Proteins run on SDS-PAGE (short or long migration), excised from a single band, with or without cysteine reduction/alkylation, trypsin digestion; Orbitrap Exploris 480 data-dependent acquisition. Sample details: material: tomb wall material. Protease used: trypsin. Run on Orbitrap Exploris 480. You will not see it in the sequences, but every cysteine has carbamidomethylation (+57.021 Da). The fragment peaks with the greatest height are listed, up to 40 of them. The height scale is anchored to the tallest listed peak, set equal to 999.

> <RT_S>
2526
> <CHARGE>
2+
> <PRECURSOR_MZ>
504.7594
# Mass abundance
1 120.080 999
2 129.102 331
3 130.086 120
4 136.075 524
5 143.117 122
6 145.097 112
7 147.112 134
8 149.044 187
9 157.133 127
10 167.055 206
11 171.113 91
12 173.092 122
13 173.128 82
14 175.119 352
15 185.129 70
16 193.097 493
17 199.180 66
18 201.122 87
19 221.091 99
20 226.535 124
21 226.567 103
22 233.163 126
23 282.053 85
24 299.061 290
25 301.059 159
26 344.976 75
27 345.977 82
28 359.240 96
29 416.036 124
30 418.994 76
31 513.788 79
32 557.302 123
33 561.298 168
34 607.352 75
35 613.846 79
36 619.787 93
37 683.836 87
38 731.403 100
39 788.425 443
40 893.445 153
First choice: GYGGLSDLAR
Confidence: 0.50
Not ruled out: GYGGLSDIAR - 0.50
These differ only by I and L, which have the same mass.
What each peak is under the best match: [(136.075, "immonium Y"), (193.097, "a2+"), (788.425, "y8+"), (175.119, "y1+"), (561.298, "y5+"), (731.403, "y7+"), (221.091, "b2+"), (359.240, "y3+")]